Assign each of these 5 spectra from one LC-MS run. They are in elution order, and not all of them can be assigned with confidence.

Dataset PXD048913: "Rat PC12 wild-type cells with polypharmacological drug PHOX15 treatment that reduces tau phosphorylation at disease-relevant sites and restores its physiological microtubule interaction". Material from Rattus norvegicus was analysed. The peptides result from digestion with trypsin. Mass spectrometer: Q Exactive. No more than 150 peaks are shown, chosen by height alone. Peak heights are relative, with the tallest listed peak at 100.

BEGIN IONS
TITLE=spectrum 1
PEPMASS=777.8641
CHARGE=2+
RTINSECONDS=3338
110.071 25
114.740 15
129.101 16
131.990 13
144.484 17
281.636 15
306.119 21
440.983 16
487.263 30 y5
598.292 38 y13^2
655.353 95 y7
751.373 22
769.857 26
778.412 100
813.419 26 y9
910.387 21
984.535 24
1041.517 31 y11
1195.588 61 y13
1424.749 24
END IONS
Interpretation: QGSSPGPMSAPAPGSAR
ID confidence: 90%
Competing matches: n/a

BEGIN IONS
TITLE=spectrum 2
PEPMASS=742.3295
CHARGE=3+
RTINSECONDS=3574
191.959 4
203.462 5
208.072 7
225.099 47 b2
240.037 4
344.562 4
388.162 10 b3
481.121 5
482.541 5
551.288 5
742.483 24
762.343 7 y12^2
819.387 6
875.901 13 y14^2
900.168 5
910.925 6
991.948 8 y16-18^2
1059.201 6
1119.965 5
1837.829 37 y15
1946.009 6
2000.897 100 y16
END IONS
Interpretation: SHYSNIEANESEEERQFR
ID confidence: 60%
Competing matches: something else (confidence 40%)

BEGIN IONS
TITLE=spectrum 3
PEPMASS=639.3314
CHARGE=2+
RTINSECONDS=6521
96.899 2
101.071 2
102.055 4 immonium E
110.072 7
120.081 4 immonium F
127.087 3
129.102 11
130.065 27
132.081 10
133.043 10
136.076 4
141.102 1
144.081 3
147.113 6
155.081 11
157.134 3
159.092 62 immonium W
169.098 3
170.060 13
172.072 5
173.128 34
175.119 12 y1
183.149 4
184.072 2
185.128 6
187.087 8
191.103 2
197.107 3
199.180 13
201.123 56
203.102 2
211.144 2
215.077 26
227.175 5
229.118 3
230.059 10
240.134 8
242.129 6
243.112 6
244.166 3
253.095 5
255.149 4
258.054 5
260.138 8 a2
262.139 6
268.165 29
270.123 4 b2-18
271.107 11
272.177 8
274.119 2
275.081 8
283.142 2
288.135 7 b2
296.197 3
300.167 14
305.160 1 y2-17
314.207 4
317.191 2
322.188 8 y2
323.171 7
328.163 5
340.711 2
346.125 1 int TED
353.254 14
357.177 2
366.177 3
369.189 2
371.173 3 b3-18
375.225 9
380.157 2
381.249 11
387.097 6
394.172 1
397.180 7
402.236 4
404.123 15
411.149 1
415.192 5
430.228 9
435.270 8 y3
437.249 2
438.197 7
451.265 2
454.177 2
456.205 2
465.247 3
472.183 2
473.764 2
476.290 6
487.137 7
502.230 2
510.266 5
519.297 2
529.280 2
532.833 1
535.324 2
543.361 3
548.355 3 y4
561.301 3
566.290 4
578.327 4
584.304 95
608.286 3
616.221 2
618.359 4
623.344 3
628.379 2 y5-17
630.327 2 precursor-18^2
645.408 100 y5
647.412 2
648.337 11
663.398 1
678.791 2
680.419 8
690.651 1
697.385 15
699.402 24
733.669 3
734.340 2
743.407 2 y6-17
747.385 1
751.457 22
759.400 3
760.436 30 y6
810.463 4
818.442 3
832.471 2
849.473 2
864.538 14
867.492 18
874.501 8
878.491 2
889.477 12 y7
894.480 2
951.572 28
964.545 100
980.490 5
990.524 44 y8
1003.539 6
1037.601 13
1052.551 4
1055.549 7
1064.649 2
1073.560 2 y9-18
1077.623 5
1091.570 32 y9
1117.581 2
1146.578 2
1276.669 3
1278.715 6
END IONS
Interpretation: WTTEDPLLFR
ID confidence: 99%
Competing matches: n/a
Probable co-eluting peptide: C[+57.0215]NEIISWLDK [z=2] - y1 147.113, y2 262.139, b2 275.081, y3 375.225, b3 404.123, y4 561.301, y5 648.337, y7 874.501, y8 1003.539, y9 1117.581

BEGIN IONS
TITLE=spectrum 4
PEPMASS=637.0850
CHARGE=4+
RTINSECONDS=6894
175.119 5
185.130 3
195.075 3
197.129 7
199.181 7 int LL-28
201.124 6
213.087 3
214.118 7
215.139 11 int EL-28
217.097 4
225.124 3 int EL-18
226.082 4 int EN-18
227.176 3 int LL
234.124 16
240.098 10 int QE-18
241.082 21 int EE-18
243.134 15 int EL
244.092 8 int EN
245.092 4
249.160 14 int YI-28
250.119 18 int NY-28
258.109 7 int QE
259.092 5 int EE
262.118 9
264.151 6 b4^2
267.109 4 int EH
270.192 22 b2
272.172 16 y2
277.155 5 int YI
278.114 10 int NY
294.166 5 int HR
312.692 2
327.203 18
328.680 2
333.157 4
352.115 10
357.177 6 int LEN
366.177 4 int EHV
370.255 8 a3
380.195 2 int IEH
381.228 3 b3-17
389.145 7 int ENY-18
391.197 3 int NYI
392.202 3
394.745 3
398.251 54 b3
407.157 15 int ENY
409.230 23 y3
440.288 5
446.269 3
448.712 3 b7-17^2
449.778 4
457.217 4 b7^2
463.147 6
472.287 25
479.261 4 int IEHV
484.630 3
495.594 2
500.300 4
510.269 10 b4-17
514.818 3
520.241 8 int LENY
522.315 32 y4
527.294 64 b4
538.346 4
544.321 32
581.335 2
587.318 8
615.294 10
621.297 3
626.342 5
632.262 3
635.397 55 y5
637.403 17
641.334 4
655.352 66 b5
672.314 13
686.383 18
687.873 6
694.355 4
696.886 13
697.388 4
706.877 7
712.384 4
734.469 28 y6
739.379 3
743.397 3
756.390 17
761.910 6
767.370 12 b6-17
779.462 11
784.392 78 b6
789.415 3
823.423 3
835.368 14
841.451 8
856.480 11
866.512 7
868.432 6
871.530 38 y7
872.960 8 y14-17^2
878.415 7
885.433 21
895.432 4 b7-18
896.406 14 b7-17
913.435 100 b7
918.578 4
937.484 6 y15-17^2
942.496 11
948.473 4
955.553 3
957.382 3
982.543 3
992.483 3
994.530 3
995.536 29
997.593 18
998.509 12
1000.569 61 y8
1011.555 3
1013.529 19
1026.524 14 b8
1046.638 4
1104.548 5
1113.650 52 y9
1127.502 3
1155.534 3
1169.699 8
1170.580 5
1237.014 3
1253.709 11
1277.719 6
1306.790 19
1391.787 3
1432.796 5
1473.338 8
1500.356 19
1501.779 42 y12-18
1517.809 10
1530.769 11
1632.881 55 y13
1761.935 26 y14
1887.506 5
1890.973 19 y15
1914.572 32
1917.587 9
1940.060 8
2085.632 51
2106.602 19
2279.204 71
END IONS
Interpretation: RLQEQEELENYIEHVLLHRP
ID confidence: 99%
Competing matches: n/a
Probable co-eluting peptide: NFATSLYSMIK [z=2] - b2 262.118, b3 333.157, y5 641.334, y7 841.451, y8 942.496, y9 1013.529

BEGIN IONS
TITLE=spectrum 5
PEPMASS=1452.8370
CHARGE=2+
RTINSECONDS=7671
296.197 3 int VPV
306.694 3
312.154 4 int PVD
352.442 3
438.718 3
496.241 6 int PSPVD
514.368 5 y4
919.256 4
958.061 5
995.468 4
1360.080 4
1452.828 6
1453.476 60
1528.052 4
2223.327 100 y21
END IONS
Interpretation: VSPSPVDPIVPVVPIGPPPAGFRDILLR
ID confidence: 60%
Competing matches: something else (confidence 40%)